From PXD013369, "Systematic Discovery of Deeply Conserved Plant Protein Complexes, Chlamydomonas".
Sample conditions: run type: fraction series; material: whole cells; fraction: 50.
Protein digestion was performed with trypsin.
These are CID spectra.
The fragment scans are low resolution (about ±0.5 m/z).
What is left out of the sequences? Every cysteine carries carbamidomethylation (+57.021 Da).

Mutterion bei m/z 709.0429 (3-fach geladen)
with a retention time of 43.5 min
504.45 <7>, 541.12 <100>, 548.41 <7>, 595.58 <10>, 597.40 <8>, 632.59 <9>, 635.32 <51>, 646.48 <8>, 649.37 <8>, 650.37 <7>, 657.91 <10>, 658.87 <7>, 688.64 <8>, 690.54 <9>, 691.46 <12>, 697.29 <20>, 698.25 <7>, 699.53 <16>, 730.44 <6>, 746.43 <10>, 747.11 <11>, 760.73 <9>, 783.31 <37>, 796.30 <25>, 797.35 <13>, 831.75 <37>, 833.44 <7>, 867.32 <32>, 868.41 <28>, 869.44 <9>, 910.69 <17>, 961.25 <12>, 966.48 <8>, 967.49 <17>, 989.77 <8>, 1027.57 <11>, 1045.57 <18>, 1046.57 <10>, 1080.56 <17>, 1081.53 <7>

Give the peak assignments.
1080.56 [y9]; 541.12 [y9++]; 597.40 [y10++ +L]; 746.43 [y13++ +AQV]; 796.30 [y14++ +V]; 831.75 [y15++ +A]; 867.32 [y16++ +A]; 910.69 [y17++ +S]; 961.25 [y18++ +T]; 989.77 [y19++ +G]; 833.44 [b9]; 1045.57 [b11 +VL]; 966.48 [y8-NH3]; 1027.57 [b11-H2O]; 730.44 [b15-H2O++]; 1046.57 [b11 13C]; 1081.53 [y9 13C]

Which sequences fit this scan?
FGTSAAVAQVLPPTHQMIEK (99%)